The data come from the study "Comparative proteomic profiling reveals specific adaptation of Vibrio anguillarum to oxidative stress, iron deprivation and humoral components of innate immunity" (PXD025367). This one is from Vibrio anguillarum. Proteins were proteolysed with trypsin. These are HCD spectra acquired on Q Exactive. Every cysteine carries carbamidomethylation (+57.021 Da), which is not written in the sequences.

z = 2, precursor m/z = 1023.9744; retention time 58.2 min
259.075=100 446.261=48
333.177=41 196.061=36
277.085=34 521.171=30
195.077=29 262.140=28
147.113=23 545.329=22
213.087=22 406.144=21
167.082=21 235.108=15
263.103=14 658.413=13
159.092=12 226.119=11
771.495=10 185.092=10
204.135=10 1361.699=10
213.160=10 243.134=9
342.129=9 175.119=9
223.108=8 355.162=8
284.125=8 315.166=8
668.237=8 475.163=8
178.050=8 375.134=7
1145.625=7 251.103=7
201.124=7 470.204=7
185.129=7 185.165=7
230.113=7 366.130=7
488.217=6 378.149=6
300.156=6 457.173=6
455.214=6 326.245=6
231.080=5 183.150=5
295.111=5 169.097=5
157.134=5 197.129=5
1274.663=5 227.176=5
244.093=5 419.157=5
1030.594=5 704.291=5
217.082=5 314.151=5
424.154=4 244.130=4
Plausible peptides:
#1 EM[Oxidation]FDFSEDCVLLVLADK | 0.99
Formula: C90H139N19O31S2
Theoretical neutral mass: 2045.9326 Da
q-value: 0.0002
Annotation:
b2-H2O: 259.075
y4: 446.261
y3: 333.177
b2: 277.085
b4-H2O: 521.171
y2: 262.140
y1: 147.113
y5: 545.329
b2-CH4SO: 213.087
b3-H2O: 406.144
internal-FS: 235.108
internal-FD: 263.103
y6: 658.413
y7: 771.495
y12: 1361.699
internal-VL: 213.160
y3-H2O: 315.166
b5-H2O: 668.237
internal-DCV: 375.134
y10: 1145.625
internal-LA: 185.129
internal-VL-CO: 185.165
internal-DCVL: 488.217
internal-LAD: 300.156
internal-VLL: 326.245
internal-M[Oxidation]F: 295.111
internal-LA-CO: 157.134
y11: 1274.663
internal-LL: 227.176
y9: 1030.594
internal-SE: 217.082
b3: 424.154
y2-H2O: 244.130